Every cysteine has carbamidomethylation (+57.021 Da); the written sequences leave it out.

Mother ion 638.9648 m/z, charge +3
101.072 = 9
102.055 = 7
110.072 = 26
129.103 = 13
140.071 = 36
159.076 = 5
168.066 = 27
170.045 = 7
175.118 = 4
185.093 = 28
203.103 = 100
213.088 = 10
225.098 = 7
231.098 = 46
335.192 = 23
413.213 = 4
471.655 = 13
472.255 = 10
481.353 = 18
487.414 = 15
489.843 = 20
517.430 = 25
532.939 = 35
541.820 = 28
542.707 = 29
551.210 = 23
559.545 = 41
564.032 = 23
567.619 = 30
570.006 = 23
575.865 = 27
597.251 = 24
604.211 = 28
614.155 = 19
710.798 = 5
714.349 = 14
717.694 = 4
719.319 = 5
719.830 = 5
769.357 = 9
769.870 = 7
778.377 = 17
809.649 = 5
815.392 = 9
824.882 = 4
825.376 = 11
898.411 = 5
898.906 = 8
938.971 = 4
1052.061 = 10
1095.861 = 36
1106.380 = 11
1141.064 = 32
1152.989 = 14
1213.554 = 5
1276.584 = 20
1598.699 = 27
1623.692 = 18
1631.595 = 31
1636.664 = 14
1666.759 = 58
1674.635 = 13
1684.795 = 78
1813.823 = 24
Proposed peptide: TEEERPQETTNQHSTK, 0.90
Modifications: none
Chemical formula: C76H123N25O33
Matched intensity: 38%
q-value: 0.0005
Protein match: Pre-mRNA cleavage complex 2 protein Pcf11 (PCF11, O94913)
Organism: Homo sapiens
Neutral mass: 1913.873 Da
Residues the ladder does not order: E4-T9, N11-Q12, S14-K16
Ions assigned: 101.072 = imm Q, 102.055 = imm E, 110.072 = imm H, 129.103 = y1-H2O, 203.103 = a2, 213.088 = b2-H2O, 231.098 = b2, 335.192 = y3, 472.255 = y4, 714.349 = y6, 769.357 = y13-H2O²⁺, 769.870 = y13-NH3²⁺, 778.377 = y13²⁺, 815.392 = y7, 825.376 = b14-H2O²⁺, 898.411 = y15-H2O²⁺, 898.906 = y15-NH3²⁺, 1666.759 = y14-H2O, 1684.795 = y14, 1813.823 = y15

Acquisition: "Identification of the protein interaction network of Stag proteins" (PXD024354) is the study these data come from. The sample material stems from Homo sapiens. The sample: strain: HCT116 RAD21-mAID-mClover OsTIR1; material: chromatin-bound protein immunoprecipitate. Digestion: trypsin. Mass spectrometer: Q Exactive. The software merged each recognised isotope cluster into one peak at charge 1.